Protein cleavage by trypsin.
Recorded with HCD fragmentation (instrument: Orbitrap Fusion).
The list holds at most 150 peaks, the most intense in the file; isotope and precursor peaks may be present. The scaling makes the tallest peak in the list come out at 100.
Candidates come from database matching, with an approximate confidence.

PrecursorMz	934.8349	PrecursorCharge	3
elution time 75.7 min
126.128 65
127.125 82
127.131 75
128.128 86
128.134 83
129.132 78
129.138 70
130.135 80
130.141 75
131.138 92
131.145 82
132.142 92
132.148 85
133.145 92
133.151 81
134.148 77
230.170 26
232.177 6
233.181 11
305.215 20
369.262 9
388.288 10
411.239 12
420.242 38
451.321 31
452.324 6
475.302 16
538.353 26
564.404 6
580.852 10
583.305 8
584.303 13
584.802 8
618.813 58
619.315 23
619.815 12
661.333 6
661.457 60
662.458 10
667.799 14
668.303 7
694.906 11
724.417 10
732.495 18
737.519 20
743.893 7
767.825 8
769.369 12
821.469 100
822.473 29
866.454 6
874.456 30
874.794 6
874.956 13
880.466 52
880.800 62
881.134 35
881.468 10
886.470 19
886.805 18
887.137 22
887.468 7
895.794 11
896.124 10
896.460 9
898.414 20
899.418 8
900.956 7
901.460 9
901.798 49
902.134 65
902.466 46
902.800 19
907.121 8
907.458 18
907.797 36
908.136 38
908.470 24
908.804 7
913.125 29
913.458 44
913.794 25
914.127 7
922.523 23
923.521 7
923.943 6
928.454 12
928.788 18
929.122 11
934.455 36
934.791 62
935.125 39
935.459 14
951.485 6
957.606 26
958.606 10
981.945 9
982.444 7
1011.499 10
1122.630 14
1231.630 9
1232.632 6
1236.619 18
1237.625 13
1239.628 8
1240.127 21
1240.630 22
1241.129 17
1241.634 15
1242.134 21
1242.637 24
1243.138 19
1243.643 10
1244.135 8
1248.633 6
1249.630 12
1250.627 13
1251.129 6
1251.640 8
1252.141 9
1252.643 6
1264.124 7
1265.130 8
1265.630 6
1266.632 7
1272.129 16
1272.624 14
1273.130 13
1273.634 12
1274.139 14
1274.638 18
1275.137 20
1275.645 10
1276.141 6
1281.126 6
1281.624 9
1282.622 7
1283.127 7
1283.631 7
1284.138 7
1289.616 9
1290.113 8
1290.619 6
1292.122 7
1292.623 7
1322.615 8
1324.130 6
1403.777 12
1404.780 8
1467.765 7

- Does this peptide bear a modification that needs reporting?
  Yes. To be listed: a TMTpro tag on the N-terminus, a TMTpro tag on K1, phosphorylation on T5 and a TMTpro tag on K17.

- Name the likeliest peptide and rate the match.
  [TMTpro]-K[TMTpro]PDQT[Phospho]LDEDDPGAAPLK[TMTpro]
How sure: secure, 99%

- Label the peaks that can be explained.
  y1 +K[TMTpro] at 451.321; y2 +L at 564.404; y3 +P at 661.457; y4 +A at 732.495; y7 +PGA at 957.606; b1 +[TMTpro]-K[TMTpro] at 737.519; b1(2+) at 369.262; b3(2+) +PD at 475.302; b7(2+) at 743.893; b5-98(2+) at 580.852; b7-98(2+) at 694.906; b10-98(2+) at 874.456; b12-98(2+) at 951.485; whole tag at 305.215; reporter at 126.128; reporter at 127.125; reporter at 127.131; reporter at 128.128; reporter at 128.134; reporter at 129.132; reporter at 129.138; reporter at 130.135; reporter at 130.141; reporter at 131.138; reporter at 131.145; reporter at 132.142; reporter at 132.148; reporter at 133.145; reporter at 133.151; reporter at 134.148; y1 M+1 at 452.324; y3 M+1 at 662.458; b10-98(2+) M+1 at 874.956; y7 M+1 at 958.606

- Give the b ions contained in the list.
  b1, b3 and b7.